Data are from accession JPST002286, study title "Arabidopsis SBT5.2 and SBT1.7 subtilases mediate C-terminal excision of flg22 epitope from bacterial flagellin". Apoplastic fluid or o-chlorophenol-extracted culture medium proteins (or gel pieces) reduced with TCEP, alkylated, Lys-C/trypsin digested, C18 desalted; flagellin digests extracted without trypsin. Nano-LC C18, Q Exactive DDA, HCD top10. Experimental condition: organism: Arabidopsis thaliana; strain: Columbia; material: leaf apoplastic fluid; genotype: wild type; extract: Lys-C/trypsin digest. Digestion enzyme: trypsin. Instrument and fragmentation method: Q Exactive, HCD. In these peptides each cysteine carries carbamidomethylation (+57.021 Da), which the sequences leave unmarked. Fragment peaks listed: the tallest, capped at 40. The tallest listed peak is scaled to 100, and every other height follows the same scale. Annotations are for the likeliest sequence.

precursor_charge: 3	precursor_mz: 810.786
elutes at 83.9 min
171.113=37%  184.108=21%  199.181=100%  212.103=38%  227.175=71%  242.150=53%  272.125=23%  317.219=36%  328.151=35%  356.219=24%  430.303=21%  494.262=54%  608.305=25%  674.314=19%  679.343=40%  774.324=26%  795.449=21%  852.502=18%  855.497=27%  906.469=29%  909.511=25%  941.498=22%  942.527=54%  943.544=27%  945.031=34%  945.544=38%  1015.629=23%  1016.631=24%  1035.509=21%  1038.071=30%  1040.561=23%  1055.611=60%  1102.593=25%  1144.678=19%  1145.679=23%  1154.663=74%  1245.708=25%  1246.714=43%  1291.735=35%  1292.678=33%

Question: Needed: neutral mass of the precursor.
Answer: 2429.336 Da; that is (m/z − 1.00728) times 3.

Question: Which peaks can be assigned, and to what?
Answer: 317.219 (y(3) +GLK), 855.497 (y(9)), 942.527 (y(10) +S), 1055.611 (y(11) +I), 1291.735 (y(13) +HV), 795.449 (y(16)^2+ +INA), 909.511 (y(18)^2+ +DI), 945.031 (y(19)^2+ +A), 1038.071 (y(20)^2+ +W), 1102.593 (y(21)^2+ +E), 227.175 (b(2) +IL), 356.219 (b(3) +E), 199.181 (a(2)), 171.113 (int. GI), 212.103 (int. GPG)

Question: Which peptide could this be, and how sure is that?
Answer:
1. ILEWADIINAHVISGPGIVDGLK | 0.99
Further peaks fit a co-eluting peptide: VGDVIESIQVVSGLENLANPSYK [z=3] - 272.125 (b(3)), 494.262 (y(4)), 608.305 (y(5)), 679.343 (y(6)), 906.469 (y(8)), 941.498 (b(9)), 1035.509 (y(9)), 1040.561 (b(10))